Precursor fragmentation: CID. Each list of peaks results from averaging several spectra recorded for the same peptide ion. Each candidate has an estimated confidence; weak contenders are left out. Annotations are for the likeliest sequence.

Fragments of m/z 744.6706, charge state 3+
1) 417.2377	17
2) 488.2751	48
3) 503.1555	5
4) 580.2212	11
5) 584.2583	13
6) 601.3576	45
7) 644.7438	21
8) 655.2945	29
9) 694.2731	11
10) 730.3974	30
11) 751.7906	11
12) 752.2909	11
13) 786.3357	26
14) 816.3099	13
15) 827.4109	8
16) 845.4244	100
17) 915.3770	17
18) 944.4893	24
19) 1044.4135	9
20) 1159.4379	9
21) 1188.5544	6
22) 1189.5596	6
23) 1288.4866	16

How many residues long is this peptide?
19 residues long.

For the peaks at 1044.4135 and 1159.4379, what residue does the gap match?
A residue mass of 115.0269, that of aspartate (D), matches the observed gap of 115.0244.

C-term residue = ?
Residue: arginine (R).

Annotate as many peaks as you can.
y_3 at 417.24 | y_4 at 488.28 | internal EEDE at 503.16 | b_10²⁺ at 580.22 | b_5 at 584.26 | y_5 at 601.36 | b_11²⁺ at 644.74 | b_6 at 655.29 | b_12²⁺ at 694.27 | y_6 at 730.40 | b_13²⁺ at 751.79 | b_13²⁺ M+1 at 752.29 | b_7 at 786.34 | b_14²⁺ at 816.31 | y_7-H2O at 827.41 | y_7 at 845.42 | b_8 at 915.38 | y_8 at 944.49 | b_9 at 1044.41 | b_10 at 1159.44 | y_10 at 1188.55 | y_10 M+1 at 1189.56 | b_11 at 1288.49

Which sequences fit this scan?
KDNPEAMEEDEVDEIAEIR
ID confidence: 99%

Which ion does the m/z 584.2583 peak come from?
m/z 584.2583 is identified as b_5, representing the first 5 residues (KDNPE), charge 1+.

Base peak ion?
m/z 845.4244 corresponds to y_7, i.e. the last 7 residues (DEIAEIR), charge 1+.